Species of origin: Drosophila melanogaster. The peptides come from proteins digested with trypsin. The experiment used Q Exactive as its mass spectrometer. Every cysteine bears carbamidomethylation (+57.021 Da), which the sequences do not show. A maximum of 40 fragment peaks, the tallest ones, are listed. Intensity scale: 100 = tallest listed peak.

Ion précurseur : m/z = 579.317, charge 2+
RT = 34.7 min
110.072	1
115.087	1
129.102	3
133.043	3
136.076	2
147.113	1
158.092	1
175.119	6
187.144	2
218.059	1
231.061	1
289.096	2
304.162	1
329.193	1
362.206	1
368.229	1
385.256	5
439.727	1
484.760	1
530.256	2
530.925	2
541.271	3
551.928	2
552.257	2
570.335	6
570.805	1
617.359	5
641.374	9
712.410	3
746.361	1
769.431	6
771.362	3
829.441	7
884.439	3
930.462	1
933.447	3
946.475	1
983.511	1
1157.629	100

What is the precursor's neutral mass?
1156.619 Da, the result of (m/z minus 1.00728) times 2.

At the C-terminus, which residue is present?
Arginine (R).

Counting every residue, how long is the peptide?
Residue count: 10.

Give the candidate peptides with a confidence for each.
#1 ATRPDTELVR (confidence 0.99)

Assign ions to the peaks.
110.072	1 ?
115.087	1 ?
129.102	3 ?
133.043	3 ?
136.076	2 ?
147.113	1 ?
158.092	1 y1-NH3
175.119	6 y1
187.144	2 ?
218.059	1 ?
231.061	1 ?
289.096	2 ?
304.162	1 ?
329.193	1 b3
362.206	1 ?
368.229	1 ?
385.256	5 ?
439.727	1 ?
484.760	1 y8-NH3++
530.256	2 ?
530.925	2 ?
541.271	3 b5
551.928	2 ?
552.257	2 ?
570.335	6 ?
570.805	1 prec-NH3++
617.359	5 y5
641.374	9 ?
712.410	3 ?
746.361	1 ?
769.431	6 ?
771.362	3 b7
829.441	7 y7
884.439	3 b8
930.462	1 ?
933.447	3 ?
946.475	1 ?
983.511	1 b9
1157.629	100 prec

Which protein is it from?
Tektin (Tektin-A, Q9V3M9), residues 296 to 305.

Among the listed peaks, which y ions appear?
y1, y5 and y7.

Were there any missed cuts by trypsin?
None.